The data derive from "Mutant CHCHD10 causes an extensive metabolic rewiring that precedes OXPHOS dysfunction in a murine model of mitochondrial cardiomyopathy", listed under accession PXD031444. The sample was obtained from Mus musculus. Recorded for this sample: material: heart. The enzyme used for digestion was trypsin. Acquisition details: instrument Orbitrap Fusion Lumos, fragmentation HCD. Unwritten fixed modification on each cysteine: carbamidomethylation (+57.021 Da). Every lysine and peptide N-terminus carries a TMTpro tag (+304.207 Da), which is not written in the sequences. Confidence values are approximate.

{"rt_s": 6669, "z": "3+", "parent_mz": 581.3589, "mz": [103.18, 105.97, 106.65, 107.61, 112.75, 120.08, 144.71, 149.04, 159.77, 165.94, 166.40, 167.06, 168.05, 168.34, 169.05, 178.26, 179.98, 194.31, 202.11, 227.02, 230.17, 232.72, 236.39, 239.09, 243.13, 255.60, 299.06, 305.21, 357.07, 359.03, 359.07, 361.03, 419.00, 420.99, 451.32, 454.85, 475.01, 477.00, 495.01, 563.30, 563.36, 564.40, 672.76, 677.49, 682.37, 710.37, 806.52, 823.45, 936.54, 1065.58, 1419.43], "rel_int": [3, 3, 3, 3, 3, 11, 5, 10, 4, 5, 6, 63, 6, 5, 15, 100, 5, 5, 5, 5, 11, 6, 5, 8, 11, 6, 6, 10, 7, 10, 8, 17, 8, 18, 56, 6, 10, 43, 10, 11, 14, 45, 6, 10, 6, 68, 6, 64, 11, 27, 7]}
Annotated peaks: imm F at 120.08, cleaved tag at 305.21, y1 at 451.32, b2 at 563.30, y2 at 564.40, y3 at 677.49, a3 at 682.37, b3 at 710.37, y4 at 806.52, b4 at 823.45, b5 at 936.54, b6 at 1065.58
Assignment: EEFILEILK
Certainty: near certain, 99%
Formula: C70[13C]14H138N12[15N]4O22
Monoisotopic mass: 1741.0523 Da
Matched intensity: 41%
From protein: Titin (Ttn, A2ASS6)
Position in protein: 34694-34702
Species: Mus musculus
Order not shown by the fragments: E1-E2